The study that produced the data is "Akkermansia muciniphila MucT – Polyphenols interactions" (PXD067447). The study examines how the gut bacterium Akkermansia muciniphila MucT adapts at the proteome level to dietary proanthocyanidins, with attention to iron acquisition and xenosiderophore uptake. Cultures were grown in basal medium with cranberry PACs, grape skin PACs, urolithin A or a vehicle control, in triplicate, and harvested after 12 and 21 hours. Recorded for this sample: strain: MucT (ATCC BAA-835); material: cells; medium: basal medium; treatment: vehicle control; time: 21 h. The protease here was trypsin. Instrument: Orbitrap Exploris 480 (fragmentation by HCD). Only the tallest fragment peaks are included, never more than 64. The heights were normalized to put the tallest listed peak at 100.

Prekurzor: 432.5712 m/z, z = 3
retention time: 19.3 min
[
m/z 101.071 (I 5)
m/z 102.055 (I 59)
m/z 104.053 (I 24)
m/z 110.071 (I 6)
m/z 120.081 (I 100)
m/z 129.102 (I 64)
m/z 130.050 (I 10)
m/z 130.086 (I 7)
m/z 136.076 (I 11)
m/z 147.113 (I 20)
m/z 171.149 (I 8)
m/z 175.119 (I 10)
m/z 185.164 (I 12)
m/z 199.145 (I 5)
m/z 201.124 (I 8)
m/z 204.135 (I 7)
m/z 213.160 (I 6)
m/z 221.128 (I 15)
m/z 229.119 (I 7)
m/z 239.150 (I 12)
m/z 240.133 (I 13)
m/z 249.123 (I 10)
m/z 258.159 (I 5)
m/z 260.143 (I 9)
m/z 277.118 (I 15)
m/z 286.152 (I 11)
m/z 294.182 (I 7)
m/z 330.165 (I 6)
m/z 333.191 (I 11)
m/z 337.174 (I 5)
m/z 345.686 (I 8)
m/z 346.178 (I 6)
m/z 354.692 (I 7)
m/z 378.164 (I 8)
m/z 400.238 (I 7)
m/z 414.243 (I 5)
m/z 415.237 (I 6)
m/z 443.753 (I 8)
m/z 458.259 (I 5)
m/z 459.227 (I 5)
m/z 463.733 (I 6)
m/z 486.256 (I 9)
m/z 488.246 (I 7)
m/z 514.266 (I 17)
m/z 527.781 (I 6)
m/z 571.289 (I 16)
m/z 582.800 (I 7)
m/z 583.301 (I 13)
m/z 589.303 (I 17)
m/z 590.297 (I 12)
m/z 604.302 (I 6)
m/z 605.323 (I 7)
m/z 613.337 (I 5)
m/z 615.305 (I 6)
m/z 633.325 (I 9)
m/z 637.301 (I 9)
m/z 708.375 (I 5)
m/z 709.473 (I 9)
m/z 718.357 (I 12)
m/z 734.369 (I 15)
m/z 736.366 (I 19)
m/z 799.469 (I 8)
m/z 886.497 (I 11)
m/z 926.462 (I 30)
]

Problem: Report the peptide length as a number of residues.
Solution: 11 amino acid residues.

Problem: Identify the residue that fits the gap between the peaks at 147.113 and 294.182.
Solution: Spacing 147.069 -> phenylalanine (F), residue mass 147.068.

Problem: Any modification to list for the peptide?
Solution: No, none to report.

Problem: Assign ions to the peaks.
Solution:
m/z 101.07: imm. Q
m/z 102.06: imm. E
m/z 120.08: imm. F
m/z 129.10: y1-H2O
m/z 130.09: y1-NH3
m/z 136.08: imm. Y
m/z 147.11: y1
m/z 249.12: y4-NH3 2+
m/z 294.18: y2
m/z 463.73: y8 2+
m/z 514.27: y4
m/z 527.78: y9 2+
m/z 583.30: y10-NH3 2+
m/z 613.34: y5
m/z 926.46: y8

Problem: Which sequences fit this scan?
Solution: IQKPSEVGYFK
Conf.: 99%
Could also be: none

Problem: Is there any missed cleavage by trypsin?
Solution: No site was missed.